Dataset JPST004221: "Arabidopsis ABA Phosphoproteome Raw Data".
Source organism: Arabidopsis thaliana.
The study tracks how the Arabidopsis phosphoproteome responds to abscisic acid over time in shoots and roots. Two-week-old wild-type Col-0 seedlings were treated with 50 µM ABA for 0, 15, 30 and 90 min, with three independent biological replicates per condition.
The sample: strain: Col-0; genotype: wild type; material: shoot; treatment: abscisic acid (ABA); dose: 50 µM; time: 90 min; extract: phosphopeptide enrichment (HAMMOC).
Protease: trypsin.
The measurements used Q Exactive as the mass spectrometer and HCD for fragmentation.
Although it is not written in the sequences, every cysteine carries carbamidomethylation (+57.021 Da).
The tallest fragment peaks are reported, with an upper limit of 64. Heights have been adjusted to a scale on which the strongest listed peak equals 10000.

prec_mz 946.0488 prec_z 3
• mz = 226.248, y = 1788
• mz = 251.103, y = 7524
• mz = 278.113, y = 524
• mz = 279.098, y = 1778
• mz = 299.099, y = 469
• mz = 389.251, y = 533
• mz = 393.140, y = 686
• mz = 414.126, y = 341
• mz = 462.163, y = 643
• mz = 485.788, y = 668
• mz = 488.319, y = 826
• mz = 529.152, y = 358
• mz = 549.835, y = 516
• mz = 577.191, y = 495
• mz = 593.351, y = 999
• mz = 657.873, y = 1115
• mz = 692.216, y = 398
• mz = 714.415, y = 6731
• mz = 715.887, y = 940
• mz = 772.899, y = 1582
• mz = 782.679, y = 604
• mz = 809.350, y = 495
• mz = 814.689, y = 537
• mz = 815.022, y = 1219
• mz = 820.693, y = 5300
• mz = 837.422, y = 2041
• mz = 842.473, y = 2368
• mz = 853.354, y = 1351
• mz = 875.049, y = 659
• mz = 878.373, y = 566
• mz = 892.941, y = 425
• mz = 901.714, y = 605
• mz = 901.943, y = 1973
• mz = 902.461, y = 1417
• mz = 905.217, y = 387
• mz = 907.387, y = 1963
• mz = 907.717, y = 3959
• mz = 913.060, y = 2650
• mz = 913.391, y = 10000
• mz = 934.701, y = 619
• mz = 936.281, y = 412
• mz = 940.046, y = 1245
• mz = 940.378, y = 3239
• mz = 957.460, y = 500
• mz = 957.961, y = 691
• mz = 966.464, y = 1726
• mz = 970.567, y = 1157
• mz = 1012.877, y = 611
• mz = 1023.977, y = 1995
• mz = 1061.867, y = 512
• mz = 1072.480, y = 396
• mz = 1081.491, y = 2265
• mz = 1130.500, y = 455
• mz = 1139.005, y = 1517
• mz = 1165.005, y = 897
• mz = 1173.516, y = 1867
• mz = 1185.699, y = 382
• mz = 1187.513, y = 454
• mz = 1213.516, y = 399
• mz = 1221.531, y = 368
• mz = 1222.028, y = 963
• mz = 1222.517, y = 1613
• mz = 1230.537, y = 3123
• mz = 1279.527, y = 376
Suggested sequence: DYNS[Phospho]DDDEEEDDESKKQPEVTIR - 99%
Mods: phosphorylation on S4
Formula: C111H171N30O55P
Calculated monoisotopic mass: 2835.1244 Da
Error: +0.1 ppm
Explained intensity: 69%
Bond coverage: 17 of 22
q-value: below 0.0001
Neutral mass: 2835.125 Da
Stretches of unproven order: D1-Y2, P18-E19, T21-R23
Fragment annotation: 251.103 a2, 278.113 internal YN, 279.098 b2, 389.251 y3, 393.140 b3, 462.163 b4-98, 485.788 y8^2, 488.319 y4, 549.835 y9^2, 577.191 b5-98, 593.351 y10^2, 657.873 y11^2, 692.216 b6-98, 714.415 y6, 772.899 y13^2, 837.422 y14^2, 842.473 y7, 853.354 y21^3, 892.941 y15-18^2, 901.943 y15^2, 905.217 b7, 913.391 prec-98^3, 936.281 b8-98, 940.046 prec-18^3, 940.378 prec-17^3, 957.460 y16-18^2, 957.961 y16-18^2 isotope, 966.464 y16^2, 970.567 y8, 1012.877 b17-98^2, 1023.977 y17^2, 1061.867 b17^2, 1072.480 y18-18^2, 1081.491 y18^2, 1130.500 y19-17^2, 1139.005 y19^2, 1173.516 y20-98^2, 1185.699 y10, 1230.537 y21-98^2, 1279.527 y21^2